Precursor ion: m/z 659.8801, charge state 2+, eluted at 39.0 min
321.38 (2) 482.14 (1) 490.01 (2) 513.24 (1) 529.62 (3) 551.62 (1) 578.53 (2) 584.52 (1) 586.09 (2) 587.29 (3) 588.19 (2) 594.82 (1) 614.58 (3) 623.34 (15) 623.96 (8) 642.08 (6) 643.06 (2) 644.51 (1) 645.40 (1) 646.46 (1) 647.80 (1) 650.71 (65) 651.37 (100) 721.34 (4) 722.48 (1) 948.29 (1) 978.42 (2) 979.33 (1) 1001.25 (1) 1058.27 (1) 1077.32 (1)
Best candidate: QLEQVHAVIGPK [almost certain]
Monoisotopic mass: 1317.7405 Da | Intensity explained: 29% | Species: Mus musculus
Matched peaks: 650.71 precursor-H2O²⁺, 721.34 y7, 722.48 y7 iso1

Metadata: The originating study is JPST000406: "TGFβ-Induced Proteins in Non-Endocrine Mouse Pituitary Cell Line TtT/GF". Sample from Mus musculus. Sample details: strain: TtT/GF; material: cultured cells; silac mix: vehicle (light) and SB431542 TGFβ receptor I inhibitor (heavy); fraction: fraction 15. The proteins were cleaved with trypsin. Instrument: LTQ Orbitrap. Fragments were measured at unit resolution, so match them within 0.5 m/z.